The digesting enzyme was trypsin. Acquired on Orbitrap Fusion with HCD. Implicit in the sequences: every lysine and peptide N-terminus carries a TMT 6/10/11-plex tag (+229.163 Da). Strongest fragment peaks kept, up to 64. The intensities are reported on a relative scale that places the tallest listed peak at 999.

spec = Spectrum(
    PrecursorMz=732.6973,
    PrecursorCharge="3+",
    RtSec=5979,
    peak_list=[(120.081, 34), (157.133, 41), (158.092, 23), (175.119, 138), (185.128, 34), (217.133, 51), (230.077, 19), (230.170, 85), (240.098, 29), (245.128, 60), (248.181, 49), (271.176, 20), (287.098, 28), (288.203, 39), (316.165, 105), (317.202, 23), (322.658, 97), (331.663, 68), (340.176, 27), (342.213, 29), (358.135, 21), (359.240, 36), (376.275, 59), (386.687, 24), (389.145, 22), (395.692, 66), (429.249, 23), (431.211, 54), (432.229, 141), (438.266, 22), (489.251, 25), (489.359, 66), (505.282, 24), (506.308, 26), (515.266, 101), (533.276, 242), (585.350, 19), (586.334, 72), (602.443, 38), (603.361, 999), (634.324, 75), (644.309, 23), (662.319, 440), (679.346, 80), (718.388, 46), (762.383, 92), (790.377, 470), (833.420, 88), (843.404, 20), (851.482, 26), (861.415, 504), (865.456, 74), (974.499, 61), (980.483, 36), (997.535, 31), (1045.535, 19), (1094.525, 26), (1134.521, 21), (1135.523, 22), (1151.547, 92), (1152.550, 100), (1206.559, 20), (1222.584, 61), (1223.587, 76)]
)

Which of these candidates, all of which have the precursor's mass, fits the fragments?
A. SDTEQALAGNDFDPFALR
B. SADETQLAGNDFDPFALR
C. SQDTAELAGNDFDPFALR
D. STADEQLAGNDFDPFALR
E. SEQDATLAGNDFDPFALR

Final answer: A, SDTEQALAGNDFDPFALR.

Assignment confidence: 0.99
Ion assignments: 120.081 = imm. F | 157.133 = int AL-CO | 158.092 = y1-NH3 | 175.119 = y1 | 185.128 = int AL | 217.133 = int PF-CO | 230.077 = int ND | 230.170 = tag ion | 245.128 = int PF | 271.176 = y2-NH3 | 287.098 = int GND | 288.203 = y2 | 316.165 = int PFA | 317.202 = b1 | 342.213 = y3-NH3 | 358.135 = int AGND | 359.240 = y3 | 429.249 = int PFAL | 432.229 = b2 | 505.282 = a3 | 506.308 = y4 | 515.266 = b3-H2O | 533.276 = b3 | 586.334 = y5-NH3 | 603.361 = y5 | 634.324 = a4 | 644.309 = b4-H2O | 662.319 = b4 | 718.388 = y6 | 762.383 = a5 | 790.377 = b5 | 833.420 = a6 | 843.404 = b6-H2O | 861.415 = b6 | 865.456 = y7 | 974.499 = b7 | 980.483 = y8 | 1045.535 = b8 | 1094.525 = y9 | 1134.521 = y10-NH3 | 1135.523 = y10-NH3 isotope | 1151.547 = y10 | 1152.550 = y10 isotope | 1222.584 = y11 | 1223.587 = y11 isotope